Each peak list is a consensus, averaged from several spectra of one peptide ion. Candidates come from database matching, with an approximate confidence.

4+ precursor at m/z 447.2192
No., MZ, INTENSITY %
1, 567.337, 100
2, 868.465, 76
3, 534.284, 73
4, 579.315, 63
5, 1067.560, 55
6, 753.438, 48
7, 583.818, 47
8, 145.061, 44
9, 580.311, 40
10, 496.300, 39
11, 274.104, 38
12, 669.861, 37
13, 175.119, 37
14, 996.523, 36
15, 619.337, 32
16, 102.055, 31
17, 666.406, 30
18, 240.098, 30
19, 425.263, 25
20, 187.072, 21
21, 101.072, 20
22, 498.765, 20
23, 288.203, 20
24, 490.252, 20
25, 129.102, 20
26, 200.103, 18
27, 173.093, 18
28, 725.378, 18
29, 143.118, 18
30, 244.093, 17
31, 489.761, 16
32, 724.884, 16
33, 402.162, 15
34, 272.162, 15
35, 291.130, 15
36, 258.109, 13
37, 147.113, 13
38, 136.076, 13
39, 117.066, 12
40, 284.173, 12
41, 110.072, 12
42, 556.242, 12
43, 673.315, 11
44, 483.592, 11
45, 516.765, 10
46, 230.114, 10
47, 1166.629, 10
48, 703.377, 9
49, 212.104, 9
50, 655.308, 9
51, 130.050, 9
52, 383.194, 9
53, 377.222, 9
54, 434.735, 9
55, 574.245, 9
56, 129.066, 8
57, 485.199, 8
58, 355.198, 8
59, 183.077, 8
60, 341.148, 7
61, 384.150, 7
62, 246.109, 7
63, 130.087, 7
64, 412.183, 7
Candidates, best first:
1. SGEQM(ox)AVAQDSVAAHLR (0.99)
PTMs: oxidation on M5 | Molecular formula: C72H120N24O27S | Theoretical neutral mass: 1784.8475 Da | Explained intensity: 72%
What each peak is:
y1	175.12
y2	288.20
y3	425.26
y4	496.30
y5	567.34
y5++	284.17
y6	666.41
y7	753.44
y7++	377.22
y8	868.47
y8++	434.74
y9	996.52
y9++	498.77
y10	1067.56
y10++	534.28
y11	1166.63
y11++	583.82
y12++	619.34
b2	145.06
b3	274.10
b4	402.16
y9-H2O++	489.76
y9-NH3++	490.25
b4-H2O	384.15
b5-CH4SO	485.20
b6-CH4SO	556.24
b7-CH4SO	655.31
a2	117.07
a3	246.11
int GE	187.07
int AQ	200.10
int EQ-CO	230.11
int EQ-H2O	240.10
int QD	244.09
int EQ	258.11
imm Q	101.07
imm E	102.06
imm H	110.07

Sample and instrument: The sample material stems from Escherichia coli. Fragmented using HCD.